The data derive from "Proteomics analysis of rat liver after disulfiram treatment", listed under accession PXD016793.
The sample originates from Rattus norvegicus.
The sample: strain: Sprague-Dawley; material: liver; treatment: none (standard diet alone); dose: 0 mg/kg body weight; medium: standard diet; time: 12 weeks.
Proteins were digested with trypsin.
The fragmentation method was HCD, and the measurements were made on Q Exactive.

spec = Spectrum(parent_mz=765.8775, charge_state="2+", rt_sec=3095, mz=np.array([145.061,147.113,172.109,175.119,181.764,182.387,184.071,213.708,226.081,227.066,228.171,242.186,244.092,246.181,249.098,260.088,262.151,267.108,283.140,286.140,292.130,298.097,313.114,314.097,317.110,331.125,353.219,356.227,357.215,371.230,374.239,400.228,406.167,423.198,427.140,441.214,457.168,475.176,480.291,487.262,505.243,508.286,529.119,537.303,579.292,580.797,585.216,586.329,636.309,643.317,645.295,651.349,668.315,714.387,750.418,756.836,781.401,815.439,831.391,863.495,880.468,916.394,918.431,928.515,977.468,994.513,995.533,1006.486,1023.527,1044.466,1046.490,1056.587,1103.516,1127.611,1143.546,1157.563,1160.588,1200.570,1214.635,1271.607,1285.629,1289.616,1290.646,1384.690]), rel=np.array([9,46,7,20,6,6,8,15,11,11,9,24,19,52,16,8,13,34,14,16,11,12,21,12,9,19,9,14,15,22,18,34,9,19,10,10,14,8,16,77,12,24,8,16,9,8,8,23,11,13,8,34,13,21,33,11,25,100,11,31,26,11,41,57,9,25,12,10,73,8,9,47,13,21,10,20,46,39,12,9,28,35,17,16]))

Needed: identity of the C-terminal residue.
R = arginine.

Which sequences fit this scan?
GSGDSAQITQVSPQR (99%)

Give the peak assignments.
b2 145.061; y1 175.119; b3-18 184.071; internal SGD 260.088; b4 317.110; internal GDSA 331.125; y3 400.228; b6-18 457.168; b6 475.176; y4 487.262; b7-18 585.216; y5 586.329; y6 714.387; y7 815.439; y8 928.515; y9 1056.587; y10 1127.611; y11 1214.635
Looks chimeric with: LKEHC(+57.02)IVNYQVK (2+), giving y1 147.113; b2 242.186; y2 246.181; b3 371.230; y3 374.239; b4 508.286; y4 537.303; y5 651.349; b5 668.315; y6 750.418; b6 781.401; y7 863.495; b7 880.468; b8 994.513; y8 1023.527; y9 1160.588; b10 1285.629